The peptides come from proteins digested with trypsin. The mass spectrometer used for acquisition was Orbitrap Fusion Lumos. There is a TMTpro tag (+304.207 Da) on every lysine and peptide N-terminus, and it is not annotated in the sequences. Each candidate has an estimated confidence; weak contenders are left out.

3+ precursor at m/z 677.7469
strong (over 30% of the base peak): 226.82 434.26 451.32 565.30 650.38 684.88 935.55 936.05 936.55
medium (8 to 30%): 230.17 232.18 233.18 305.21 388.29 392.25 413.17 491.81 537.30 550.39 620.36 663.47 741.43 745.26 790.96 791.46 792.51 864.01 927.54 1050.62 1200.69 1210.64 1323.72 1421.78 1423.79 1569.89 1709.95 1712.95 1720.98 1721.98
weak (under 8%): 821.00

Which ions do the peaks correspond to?
y1+ 451.32; y2+ 550.39; y3+ 663.47; y4+ 792.51; b1+ 392.25; b4++ 491.81; b6++ 620.36; b7++ 684.88; b8++ 741.43; b9++ 790.96; cleaved tag 305.21; b9++ isotope 791.46

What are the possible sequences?
SSAKQEELVK, probability 99%

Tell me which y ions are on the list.
y1, y2, y3 and y4.

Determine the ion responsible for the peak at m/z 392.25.
m/z 392.25 is due to b1+, that is, the first residue (S), charge 1+.